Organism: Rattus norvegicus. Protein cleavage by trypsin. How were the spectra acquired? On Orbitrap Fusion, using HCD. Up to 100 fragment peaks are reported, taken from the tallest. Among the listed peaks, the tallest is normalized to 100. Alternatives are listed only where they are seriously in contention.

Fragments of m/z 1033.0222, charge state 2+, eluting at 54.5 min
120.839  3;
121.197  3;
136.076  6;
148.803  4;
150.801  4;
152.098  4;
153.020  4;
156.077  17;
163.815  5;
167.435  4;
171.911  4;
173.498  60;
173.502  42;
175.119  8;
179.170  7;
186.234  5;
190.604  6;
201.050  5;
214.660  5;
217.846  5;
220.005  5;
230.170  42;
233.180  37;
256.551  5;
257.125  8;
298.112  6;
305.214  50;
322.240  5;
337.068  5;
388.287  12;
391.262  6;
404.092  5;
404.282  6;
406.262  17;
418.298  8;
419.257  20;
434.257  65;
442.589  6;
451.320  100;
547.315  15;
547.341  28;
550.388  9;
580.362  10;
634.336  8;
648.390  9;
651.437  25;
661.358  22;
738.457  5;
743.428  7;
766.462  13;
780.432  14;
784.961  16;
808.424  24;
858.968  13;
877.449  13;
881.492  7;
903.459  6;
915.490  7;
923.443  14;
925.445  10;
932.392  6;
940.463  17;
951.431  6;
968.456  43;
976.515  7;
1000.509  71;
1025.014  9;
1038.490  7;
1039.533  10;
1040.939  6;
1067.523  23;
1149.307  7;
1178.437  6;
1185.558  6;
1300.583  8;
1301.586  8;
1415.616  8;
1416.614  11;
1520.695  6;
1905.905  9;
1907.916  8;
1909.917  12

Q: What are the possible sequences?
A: [+304.2071]-EITC[+57.0215]DNFDDTVK[+304.2071]
Match confidence: 99%

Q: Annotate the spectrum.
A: 305.214 (whole tag), 406.262 (a_1), 434.257 (b_1), 451.320 (y_1), 547.341 (b_2), 550.388 (y_2), 648.390 (b_3), 651.437 (y_3), 766.462 (y_4), 808.424 (b_4), 881.492 (y_5), 923.443 (b_5)

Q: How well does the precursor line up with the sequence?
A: Theoretical m/z = 1033.0238, thus error = -1.6 ppm.